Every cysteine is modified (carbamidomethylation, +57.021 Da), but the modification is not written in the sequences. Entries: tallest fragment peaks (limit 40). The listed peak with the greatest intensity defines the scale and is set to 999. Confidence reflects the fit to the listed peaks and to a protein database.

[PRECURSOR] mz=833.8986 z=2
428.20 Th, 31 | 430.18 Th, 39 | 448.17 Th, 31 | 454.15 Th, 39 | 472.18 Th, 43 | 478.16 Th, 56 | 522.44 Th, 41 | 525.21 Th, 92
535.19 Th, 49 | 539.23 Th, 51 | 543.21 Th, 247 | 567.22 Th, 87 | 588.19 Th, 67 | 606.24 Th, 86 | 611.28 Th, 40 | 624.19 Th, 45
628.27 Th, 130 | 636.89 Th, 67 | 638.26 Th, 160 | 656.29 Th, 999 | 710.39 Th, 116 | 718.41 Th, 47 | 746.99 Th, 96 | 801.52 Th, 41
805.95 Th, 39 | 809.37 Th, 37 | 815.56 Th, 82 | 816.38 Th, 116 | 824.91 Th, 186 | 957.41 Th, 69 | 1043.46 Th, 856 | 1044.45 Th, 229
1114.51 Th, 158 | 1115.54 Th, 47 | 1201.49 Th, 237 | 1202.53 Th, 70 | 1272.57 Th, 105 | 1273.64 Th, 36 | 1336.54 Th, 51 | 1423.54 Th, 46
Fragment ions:
478.16	y4
710.39	y6
809.37	y7
1043.46	y9
522.44	y9 2+
1114.51	y10
1201.49	y11
1272.57	y12
636.89	y12 2+
718.41	y13 2+
746.99	y14 2+
624.19	b7
957.41	b10
1336.54	b13
1423.54	b14
448.17	b5-H2O
535.19	b6-H2O
606.24	b7-H2O
525.21	a6
628.27	y12-H2O 2+ or y12-NH3 2+
824.91	prec-H2O 2+
1044.45	y9 M+1
1115.54	y10 M+1
1202.53	y11 M+1
1273.64	y12 M+1
Top hit: SSGYASAPHVTMFSPK, near certain, 99%
Modifications: none
Calculated monoisotopic mass: 1665.7821 Da
Precursor error: +0.3 ppm
Backbone bonds with an ion: 11 of 15
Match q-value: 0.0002
Order not shown by the fragments: P8-H9, T11-M12, P15-K16

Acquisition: Sample details: run type: standard; material: synthetic tryptic peptide pool. Instrument used: Orbitrap Fusion ETD. Fragmentation used: CID. Low-resolution MS/MS; allow 0.5 m/z on fragment masses. These are synthetic peptides, not a digest.